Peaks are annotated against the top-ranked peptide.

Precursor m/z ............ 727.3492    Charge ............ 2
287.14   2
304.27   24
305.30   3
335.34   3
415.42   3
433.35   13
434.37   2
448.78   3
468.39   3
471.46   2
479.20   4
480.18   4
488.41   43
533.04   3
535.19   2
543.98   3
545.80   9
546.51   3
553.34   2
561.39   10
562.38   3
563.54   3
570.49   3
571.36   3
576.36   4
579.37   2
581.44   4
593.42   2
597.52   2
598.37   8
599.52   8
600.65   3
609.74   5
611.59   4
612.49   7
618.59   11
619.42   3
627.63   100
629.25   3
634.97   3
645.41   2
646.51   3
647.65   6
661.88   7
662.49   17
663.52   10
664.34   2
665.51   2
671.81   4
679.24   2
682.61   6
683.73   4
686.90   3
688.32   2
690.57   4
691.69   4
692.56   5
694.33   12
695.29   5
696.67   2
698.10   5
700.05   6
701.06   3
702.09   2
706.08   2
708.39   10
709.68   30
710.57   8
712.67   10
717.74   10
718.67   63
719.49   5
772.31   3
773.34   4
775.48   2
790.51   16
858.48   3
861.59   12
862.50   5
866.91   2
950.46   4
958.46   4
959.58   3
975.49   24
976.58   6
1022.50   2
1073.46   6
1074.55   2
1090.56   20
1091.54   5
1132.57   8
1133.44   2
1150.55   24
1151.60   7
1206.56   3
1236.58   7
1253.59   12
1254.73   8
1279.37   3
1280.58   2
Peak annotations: 304.27 y2 +ER, 433.35 y3 +E, 561.39 y4 +K, 662.49 y5 +T, 790.51 y6 +Q, 861.59 y7 +A, 975.49 y8 +N, 488.41 y8^2, 1090.56 y9 +D, 545.80 y9^2, 1253.59 y10 +Y, 627.63 y10^2, 479.20 b4, 593.42 b5 +N, 1150.55 b10, 645.41 y5-NH3, 618.59 y10-H2O^2, 576.36 b5-NH3, 775.48 b7-NH3, 1132.57 b10-H2O, 718.67 parent-H2O^2, 434.37 y3 13C, 562.38 y4 13C, 862.50 y7 13C, 976.58 y8 13C, 1091.54 y9 13C, 1133.44 b10-H2O 13C, 1151.60 b10 13C, 1254.73 y10 13C
Best hit: SIYDNAQTKEER
Match probability: 99%
Modifications: none
Molecular formula: C60H96N18O24
Precursor mass error: -0.4 ppm
Intensity explained: 59%
Residues whose order the peaks leave open: S1-I2, E11-R12

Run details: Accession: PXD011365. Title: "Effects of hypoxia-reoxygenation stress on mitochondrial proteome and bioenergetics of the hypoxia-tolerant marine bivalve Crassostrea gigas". Material from Magallana gigas was analysed. Conditions of this sample: material: gill mitochondria. The proteins had been digested by trypsin. Peptide fragmentation: CID. The fragment scans are low resolution (about ±0.5 m/z).